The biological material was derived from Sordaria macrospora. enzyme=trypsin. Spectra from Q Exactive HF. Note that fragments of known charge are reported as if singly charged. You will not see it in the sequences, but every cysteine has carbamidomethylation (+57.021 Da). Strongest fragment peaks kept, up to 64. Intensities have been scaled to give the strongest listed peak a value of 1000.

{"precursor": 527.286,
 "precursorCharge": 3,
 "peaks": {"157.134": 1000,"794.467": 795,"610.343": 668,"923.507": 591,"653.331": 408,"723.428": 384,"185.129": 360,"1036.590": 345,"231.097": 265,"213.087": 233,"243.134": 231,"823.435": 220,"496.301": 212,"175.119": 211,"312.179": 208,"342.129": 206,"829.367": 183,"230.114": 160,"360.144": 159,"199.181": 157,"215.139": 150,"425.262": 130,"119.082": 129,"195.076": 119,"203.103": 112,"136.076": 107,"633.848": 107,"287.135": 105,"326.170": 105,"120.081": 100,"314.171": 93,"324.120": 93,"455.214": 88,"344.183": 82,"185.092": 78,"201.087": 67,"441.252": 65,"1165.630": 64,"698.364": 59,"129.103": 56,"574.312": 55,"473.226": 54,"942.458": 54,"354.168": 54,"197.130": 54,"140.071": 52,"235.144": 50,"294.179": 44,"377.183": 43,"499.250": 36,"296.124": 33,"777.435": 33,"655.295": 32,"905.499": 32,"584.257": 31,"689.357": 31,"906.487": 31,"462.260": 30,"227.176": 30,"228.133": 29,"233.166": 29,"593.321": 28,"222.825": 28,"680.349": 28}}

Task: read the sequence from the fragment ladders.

The precursor's neutral mass is 1578.836 Da, given m/z 527.286 and charge 3+.

y ladder, starting at 19.018 for water plus a proton, read from the C-terminus:
y1 175.119: +156.101 = R
y2 312.179: +137.060 = H
y3 425.262: +113.083 = L/I
y4 496.301: +71.039 = A
y5 610.343: +114.042 = N
y6 723.428: +113.085 = L/I
y7 794.467: +71.039 = A
y8 923.507: +129.040 = E
y9 1036.590: +113.083 = L/I
y10 1165.630: +129.040 = E
Interval from the last y ion to the full peptide (MH+): 414.21 = an unread stretch

b ions: N-terminus first, starting mass one proton (1.007):
b2 185.129: +184.122 = maybe A + L/I; order not shown
b3 314.171: +129.042 = E

Across the two ladders, b 314.171 to the complement of y 1165.630: 101.05 = T

That gives [gap 184.122]ETELEALNALHR; these steps do not settle the rest. Any L could be I.

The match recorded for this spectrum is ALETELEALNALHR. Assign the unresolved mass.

184.122 Da is AL, whose residues add up to 184.121.
Its calculated mass is 1578.837 Da, and the precursor gives 1578.836.

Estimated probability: 99%
Marked peaks:
a2	157.134
y1	175.119
b2	185.129
internal EA	201.087
internal ET-CO	203.103
internal ET-H2O	213.087
internal LE-CO	215.139
internal LN	228.133
internal ET	231.097
internal LE	243.134
y2	312.179
b3	314.171
internal LET-H2O	326.170
internal ETE-H2O	342.129
internal LET	344.183
internal ETE	360.144
y3	425.262
y8++	462.260
internal LETE	473.226
y4	496.301
y10-H2O++	574.312
y5-NH3	593.321
y5	610.343
y11++	633.848
y12-H2O++	689.357
y12++	698.364
y6	723.428
y7-NH3	777.435
y7	794.467
y8-H2O	905.499
y8-NH3	906.487
y8	923.507
y9	1036.590
y10	1165.630